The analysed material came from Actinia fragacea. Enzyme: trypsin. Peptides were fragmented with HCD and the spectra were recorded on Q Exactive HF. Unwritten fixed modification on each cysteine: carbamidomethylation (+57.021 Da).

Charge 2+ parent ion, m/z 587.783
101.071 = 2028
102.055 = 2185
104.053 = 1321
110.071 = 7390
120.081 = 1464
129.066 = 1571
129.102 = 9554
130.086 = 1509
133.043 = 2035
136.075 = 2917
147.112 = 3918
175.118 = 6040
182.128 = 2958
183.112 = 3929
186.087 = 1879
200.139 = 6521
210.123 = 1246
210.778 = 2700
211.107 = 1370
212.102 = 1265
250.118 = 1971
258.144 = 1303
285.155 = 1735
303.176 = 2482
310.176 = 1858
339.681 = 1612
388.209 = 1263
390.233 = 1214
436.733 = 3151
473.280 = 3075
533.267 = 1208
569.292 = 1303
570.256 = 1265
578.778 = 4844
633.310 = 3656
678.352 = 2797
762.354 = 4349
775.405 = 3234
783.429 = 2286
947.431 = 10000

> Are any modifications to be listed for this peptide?
No reportable modification.

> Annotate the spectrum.
175.118 -> y1 +R; 303.176 -> y2 +Q; 473.280 -> y4 +GI; 633.310 -> y5 +C; 762.354 -> y6 +E; 947.431 -> y8 +GQ; 285.155 -> b3 +QVG; 210.123 -> b2-H2O; 211.107 -> b2-NH3; 101.071 -> a1; 200.139 -> a2; 578.778 -> parent-H2O++; 102.055 -> imm E; 133.043 -> imm C(cam)

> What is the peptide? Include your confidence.
QVGQECGIQR
Confidence: firm

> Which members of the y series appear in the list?
y1, y2, y4, y5, y6 and y8.

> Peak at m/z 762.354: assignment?
m/z 762.354 represents y6, namely the last 6 residues (ECGIQR), charge 1+.

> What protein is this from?
Mucin-like protein (LOC116303581, A0A6P8IQ32, Actinia tenebrosa), residues 608 to 617.

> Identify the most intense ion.
For m/z 947.431, the assignment is y8: the last 8 residues (GQECGIQR), charge 1+.